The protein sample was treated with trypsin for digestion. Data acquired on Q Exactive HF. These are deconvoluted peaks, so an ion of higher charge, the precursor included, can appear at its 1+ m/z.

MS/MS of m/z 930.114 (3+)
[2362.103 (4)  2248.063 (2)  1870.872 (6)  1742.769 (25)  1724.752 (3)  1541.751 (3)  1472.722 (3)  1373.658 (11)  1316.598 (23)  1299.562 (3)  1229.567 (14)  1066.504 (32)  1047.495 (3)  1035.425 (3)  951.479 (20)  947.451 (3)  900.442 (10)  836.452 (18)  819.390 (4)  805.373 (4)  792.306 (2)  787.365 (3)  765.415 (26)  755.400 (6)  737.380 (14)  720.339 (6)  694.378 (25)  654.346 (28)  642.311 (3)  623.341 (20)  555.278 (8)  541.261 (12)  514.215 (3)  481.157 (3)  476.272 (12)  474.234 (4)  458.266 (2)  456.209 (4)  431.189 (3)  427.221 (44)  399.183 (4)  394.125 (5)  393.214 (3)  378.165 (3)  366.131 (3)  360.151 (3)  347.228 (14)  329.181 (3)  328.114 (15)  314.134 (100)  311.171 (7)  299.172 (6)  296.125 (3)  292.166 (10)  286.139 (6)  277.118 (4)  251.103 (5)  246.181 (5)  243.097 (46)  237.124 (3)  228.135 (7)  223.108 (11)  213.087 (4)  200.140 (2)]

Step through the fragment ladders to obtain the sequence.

At charge 3+, a precursor m/z of 930.114 gives a neutral mass of 2787.320 Da.

Series: y; read from: C-terminus; start: water plus a proton (19.018):
y2 246.181: +227.163 = a mass that would fit K + V
y3 347.228: +101.047 = T
y4 476.272: +129.044 = E
y5 623.341: +147.069 = F
y6 694.378: +71.037 = A
y7 765.415: +71.037 = A
y8 836.452: +71.037 = A
y9 951.479: +115.027 = D
y10 1066.504: +115.025 = D
y11 1229.567: +163.063 = Y
y12 1316.598: +87.031 = S
y(n) 1742.769: +426.171 = an unresolved gap
y(n) 1870.872: +128.103 = K
y(n) 2248.063: +377.191 = an unresolved gap
y(n) 2362.103: +114.040 = N
Step from the last y ion to MH+: 426.22 = an unresolved gap

b ladder as read from the N-terminus, with a proton (1.007) as the base:
b2 243.097: +242.090 = a mass that would fit N + Q
b3 314.134: +71.037 = A
b4 427.221: +113.087 = L/I
b5 541.261: +114.040 = N
b6 654.346: +113.085 = L/I
b7 755.400: +101.054 = T
b(n) 1373.658: +618.258 = an unresolved gap
b(n) 1472.722: +99.064 = V

Given the precursor mass, the b ion at 755.400 and the y ion at 1870.872 break bonds that are 163.06 apart: Y
Given the precursor mass, the b ion at 1373.658 and the y ion at 1742.769 break bonds that are 327.09 apart: an unresolved gap

Together the steps give [242.090]ALNLTYK[327.09]VSYDDAAAFET[227.163], with each open stretch written as its mass. Each L may be isoleucine.

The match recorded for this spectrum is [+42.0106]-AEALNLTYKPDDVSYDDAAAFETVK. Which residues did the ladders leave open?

Gap 242.090 -> [+42.0106]-AE (242.090)
Gap 327.09 -> PDD (327.107)
Gap 227.163 -> VK (227.163)
Its calculated mass is 2787.313 Da, and the precursor gives 2787.320.

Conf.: 99%
Fragment assignments:
200.140: internal LN-CO
213.087: internal PD
223.108: internal SY-CO
228.135: internal LN
243.097: b2
246.181: y2
251.103: internal SY
277.118: internal FE
286.139: a3
292.166: internal YK
296.125: b3-H2O
299.172: internal ALN
311.171: internal NLT-H2O
314.134: b3
328.114: internal PDD
329.181: internal NLT
347.228: y3
366.131: internal SYD
378.165: internal FET
393.214: internal TYK
394.125: internal YDD
427.221: b4
456.209: internal KPDD
458.266: y4-H2O
476.272: y4
481.157: internal SYDD
514.215: internal PDDVS
541.261: b5
623.341: y5
654.346: b6
694.378: y6
737.380: b7-H2O
755.400: b7
765.415: y7
836.452: y8
900.442: b8-H2O
951.479: y9
1066.504: y10
1229.567: y11
1299.562: y12-NH3
1316.598: y12
1373.658: b12
1472.722: b13
1541.751: b14-H2O
1724.752: y16-H2O
1742.769: y16
1870.872: y17
2248.063: y20
2362.103: y21